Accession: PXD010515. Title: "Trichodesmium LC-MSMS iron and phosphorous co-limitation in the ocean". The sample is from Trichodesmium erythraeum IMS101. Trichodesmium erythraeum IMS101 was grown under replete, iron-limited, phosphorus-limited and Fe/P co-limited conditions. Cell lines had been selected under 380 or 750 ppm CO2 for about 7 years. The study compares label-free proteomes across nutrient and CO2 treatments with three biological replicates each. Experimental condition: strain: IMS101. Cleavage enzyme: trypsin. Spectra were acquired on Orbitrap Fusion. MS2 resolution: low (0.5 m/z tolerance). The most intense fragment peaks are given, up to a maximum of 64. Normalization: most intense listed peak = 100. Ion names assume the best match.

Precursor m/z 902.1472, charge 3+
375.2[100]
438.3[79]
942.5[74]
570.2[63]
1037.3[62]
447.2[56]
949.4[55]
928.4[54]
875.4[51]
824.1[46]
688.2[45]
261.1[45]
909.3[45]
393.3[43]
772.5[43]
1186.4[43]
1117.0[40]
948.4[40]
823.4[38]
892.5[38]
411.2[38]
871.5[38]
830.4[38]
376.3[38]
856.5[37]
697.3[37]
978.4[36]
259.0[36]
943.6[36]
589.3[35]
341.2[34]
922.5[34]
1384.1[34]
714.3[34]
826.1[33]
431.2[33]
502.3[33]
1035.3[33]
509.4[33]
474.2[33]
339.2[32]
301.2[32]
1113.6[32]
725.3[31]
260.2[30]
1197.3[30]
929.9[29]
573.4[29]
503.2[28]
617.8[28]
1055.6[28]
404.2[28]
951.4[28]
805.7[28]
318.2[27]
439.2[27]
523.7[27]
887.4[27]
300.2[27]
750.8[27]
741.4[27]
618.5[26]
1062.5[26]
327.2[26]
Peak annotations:
* 375.2 = y3+ +DLK
* 942.5 = y8+
* 1055.6 = y9+ +I
* 830.4 = y14++
* 261.1 = b2+ +LM[+15.9949]
* 318.2 = b3+ +G
* 431.2 = b4+ +L
* 502.3 = b5+ +A
* 948.4 = b9+
* 300.2 = b3-H2O+ or b6++
* 929.9 = b17-H2O++ or b17-NH3++
Leading candidate: LM[+15.9949]GLAPYGEPNYVDLILNNLIDLK
Confidence in the match: 99%
Precursor error: +0.2 ppm | Bonds covered: 9 of 23 | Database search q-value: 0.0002 | Species: Trichodesmium erythraeum